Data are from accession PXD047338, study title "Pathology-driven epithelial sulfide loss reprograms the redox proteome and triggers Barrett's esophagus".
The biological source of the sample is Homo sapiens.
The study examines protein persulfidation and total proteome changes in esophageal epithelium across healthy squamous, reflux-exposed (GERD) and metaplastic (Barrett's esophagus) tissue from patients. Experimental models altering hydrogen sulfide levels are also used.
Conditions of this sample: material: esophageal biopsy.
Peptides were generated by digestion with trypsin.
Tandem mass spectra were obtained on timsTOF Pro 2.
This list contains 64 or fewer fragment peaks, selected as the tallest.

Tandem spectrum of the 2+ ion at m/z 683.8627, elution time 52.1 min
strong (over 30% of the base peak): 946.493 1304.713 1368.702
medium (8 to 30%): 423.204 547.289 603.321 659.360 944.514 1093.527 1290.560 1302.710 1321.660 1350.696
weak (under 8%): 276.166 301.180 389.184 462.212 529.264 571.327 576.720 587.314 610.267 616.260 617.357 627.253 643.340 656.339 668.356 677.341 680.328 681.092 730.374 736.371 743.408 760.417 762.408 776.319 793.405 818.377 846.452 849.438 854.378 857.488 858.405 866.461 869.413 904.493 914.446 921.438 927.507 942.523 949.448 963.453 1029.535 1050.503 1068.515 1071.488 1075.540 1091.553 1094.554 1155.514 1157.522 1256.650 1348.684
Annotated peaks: 276.17 b2; 423.20 b3; 587.31 y7; 762.41 b6-18; 944.51 y10; 1091.55 y11
Likeliest peptide: FKM(+15.99)PLFGASAPGK, very likely, 90%
Elemental formula: C64H99N15O16S
Theoretical neutral mass: 1365.7115 Da
Error: -0.5 ppm
Explained intensity: 7%
Cleavages seen: 3 of 12
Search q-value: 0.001
Order not shown by the fragments: F1-K2, P4-F6, G7-K13